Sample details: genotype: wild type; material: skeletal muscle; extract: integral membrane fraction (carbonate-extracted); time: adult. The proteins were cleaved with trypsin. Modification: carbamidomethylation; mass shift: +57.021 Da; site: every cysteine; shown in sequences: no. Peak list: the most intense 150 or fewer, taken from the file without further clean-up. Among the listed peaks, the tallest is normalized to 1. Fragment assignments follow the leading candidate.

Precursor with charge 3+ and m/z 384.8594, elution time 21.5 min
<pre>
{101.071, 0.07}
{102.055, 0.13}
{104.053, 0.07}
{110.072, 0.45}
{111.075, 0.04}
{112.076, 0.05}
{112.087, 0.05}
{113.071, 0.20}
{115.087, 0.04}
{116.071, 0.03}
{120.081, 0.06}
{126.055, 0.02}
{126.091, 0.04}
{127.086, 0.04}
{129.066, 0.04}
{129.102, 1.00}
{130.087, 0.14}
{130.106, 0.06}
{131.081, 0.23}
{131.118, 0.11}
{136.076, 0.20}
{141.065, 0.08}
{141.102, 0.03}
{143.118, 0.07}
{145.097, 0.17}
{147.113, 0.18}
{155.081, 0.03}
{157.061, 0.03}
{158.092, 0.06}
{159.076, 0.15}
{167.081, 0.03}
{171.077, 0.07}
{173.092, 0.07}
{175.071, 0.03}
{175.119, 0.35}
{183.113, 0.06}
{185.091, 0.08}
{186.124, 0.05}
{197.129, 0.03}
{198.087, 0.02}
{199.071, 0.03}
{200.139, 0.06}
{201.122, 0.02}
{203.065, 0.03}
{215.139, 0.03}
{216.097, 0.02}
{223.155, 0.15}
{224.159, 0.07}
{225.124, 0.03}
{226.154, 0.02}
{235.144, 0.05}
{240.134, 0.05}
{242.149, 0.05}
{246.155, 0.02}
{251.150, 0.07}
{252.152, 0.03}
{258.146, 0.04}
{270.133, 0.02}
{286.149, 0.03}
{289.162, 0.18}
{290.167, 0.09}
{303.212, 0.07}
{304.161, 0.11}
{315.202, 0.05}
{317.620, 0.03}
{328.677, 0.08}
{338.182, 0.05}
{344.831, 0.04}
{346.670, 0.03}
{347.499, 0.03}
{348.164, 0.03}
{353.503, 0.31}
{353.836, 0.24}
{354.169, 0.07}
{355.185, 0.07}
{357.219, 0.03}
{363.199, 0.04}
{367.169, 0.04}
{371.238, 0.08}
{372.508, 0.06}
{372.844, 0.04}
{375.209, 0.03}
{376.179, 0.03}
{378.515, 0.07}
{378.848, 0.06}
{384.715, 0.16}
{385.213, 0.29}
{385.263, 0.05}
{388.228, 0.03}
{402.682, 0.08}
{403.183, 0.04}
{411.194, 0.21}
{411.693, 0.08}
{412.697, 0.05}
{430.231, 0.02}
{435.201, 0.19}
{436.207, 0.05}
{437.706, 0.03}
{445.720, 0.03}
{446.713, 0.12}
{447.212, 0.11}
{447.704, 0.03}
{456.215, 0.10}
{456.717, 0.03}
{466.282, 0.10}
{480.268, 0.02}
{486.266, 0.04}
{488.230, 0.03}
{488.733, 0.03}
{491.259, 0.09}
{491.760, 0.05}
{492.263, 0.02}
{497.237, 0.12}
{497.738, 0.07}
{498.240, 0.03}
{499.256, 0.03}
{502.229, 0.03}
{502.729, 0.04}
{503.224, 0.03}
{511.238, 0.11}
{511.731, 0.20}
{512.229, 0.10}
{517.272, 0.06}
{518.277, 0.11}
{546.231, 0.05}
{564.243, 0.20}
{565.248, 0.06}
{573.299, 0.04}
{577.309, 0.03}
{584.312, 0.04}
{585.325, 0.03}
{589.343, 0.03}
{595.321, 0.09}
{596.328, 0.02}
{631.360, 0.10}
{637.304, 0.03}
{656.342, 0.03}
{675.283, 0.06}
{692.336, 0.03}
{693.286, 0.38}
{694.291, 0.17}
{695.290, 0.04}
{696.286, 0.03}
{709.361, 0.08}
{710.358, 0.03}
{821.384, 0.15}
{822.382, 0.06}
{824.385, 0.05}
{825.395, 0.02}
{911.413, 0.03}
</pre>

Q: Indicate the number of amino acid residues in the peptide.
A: 9 residues.

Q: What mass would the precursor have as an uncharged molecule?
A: The value is 1151.556 Da, the product of (m/z − 1.00728) and 3.

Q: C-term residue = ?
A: Lysine [K].

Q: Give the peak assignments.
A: {"129.102": "y1-H2O", "511.731": "y8-NH3^2", "136.076": "imm. Y", "289.162": "y4-H2O^2", "147.113": "y1", "130.087": "y1-NH3", "102.055": "imm. E", "511.238": "y8-H2O^2", "456.215": "y7^2", "466.282": "y3", "512.229": "y8-NH3^2 M+1", "595.321": "y4", "709.361": "y5", "303.212": "y2", "101.071": "imm. Q", "355.185": "y5^2", "130.106": "y1-H2O M+1", "824.385": "y6", "112.087": "imm. R-NH3", "242.149": "b2", "692.336": "y5-NH3", "447.704": "y7-NH3^2", "456.717": "y7^2 M+1", "911.413": "y7", "225.124": "b2-NH3", "346.670": "y5-NH3^2", "577.309": "y4-H2O", "596.328": "y4 M+1", "825.395": "y6 M+1"}

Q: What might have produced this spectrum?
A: LQSDNEYRK
Conf.: 0.99

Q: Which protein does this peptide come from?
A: Nebulin-related-anchoring protein (Nrap, Q80XB4), residues 1580 to 1588.

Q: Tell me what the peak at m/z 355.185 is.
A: The peak at m/z 355.185 is assigned to y5^2, which represents the last 5 residues (NEYRK), charge 2+.

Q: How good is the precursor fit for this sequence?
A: The theoretical m/z is 384.8596, which gives an error of -0.6 ppm.